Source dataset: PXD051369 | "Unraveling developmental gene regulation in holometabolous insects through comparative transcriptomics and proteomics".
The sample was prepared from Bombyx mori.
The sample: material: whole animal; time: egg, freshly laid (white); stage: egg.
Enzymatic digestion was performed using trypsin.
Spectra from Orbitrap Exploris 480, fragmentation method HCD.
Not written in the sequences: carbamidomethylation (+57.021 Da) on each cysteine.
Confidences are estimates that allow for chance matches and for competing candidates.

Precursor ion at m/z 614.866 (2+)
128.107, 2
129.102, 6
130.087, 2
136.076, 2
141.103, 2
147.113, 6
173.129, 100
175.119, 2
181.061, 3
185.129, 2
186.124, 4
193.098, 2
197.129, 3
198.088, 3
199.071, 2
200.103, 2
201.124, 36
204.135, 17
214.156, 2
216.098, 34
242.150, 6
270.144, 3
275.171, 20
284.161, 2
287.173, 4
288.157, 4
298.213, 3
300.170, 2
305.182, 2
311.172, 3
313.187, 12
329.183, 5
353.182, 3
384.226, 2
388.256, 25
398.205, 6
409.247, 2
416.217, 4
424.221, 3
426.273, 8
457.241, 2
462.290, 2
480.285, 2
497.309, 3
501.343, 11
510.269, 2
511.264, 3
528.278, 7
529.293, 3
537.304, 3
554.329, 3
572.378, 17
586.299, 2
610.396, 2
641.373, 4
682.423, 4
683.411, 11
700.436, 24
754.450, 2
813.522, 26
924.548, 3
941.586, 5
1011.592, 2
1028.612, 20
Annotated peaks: y1 (147.113), y2 (204.135), y3 (275.171), y4 (388.256), y5 (501.343), y6 (572.378), y7 (700.436), y8 (813.522), y9 (941.586), y10 (1028.612), b2 (201.124), b3 (288.157), b4 (416.217), y1-H2O (129.102), y1-NH3 (130.087), y2-H2O (186.124), y7-NH3 (683.411), y9-NH3 (924.548), y10-NH3 (1011.592), b3-H2O (270.144), b4-H2O (398.205), a2 (173.129), int AI (185.129), int SQ-H2O (198.088), int QA (200.103), int QI-CO (214.156), int SQ (216.098), int QI (242.150), int AIL (298.213), int LSQ-H2O (311.172), int IQA (313.187), int LSQ (329.183), int IQAI (426.273), int SQIQ (457.241)
Possible identities:
#1 SLSQIQAILAGK | 99%
Molecular formula: C54H97N15O17; Calculated mass: 1227.7187 Da; Intensity explained: 85%; Bonds covered: 10 of 11; From protein: Major facilitator superfamily (MFS) profile domain-containing protein (A0A8R2GD17); Protein positions: 489-500; Organism: Bombyx mori; Residues the ladder does not order: S1-L2